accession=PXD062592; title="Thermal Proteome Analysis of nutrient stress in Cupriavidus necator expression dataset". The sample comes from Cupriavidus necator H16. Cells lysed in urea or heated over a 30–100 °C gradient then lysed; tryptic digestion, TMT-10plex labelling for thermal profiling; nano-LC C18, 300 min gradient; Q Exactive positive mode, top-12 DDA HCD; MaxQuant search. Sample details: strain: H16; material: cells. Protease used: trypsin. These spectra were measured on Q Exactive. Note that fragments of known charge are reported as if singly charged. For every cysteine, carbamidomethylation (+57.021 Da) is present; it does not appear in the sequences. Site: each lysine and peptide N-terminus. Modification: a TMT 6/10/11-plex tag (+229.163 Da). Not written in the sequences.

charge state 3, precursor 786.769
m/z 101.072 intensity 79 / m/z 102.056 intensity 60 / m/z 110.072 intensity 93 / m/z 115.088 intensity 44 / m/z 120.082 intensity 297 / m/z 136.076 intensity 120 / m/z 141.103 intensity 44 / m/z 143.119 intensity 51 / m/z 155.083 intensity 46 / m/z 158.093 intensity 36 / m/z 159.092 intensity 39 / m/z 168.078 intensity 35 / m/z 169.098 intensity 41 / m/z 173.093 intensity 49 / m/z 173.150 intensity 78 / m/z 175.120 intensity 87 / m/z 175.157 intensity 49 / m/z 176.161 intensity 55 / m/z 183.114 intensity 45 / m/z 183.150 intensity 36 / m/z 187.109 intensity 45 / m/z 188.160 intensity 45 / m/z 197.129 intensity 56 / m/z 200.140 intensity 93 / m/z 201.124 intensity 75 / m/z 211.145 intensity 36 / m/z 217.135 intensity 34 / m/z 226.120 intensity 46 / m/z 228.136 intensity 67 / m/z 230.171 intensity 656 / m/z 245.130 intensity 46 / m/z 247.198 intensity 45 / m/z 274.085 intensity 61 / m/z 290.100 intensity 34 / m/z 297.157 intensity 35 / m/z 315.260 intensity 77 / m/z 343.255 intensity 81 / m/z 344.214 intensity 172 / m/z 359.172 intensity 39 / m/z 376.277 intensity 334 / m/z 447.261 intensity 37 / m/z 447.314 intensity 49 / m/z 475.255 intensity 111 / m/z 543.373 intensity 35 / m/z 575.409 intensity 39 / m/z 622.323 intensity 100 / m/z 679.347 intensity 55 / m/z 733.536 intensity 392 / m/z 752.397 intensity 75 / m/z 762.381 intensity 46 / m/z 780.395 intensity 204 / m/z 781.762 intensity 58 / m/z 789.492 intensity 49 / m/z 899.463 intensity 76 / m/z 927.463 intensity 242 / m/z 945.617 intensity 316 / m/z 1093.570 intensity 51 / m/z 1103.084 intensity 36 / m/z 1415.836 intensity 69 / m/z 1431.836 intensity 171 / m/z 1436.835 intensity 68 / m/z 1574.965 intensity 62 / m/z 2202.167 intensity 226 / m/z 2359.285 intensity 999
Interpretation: NMFGTFPFNQPDKK
How sure: 99%
Alternatives: none
Formula: C101[13C]12H171N22[15N]3O27S | Explained intensity: 48% | Backbone bonds with an ion: 9 of 13 | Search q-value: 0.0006 | From protein: Polyhydroxyalkanoate synthesis repressor PhaR (phaR, Q0KBP6) | Position in protein: 170-183 | Residues whose order the peaks leave open: P7-Q10, P11-D12
Peak identities: {"imm(Q)": 101.07, "imm(F)": 120.08, "cleaved tag": 230.17, "b1+": 344.21, "internal PFN": 359.17, "y1+": 376.28, "a2+": 447.26, "b2+": 475.26, "b3+": 622.32, "b4+": 679.35, "y2+": 733.54, "a5+": 752.40, "b5-H2O+": 762.38, "b5+": 780.40, "a6+": 899.46, "b6+": 927.46, "y4+": 945.62, "y8+": 1431.84}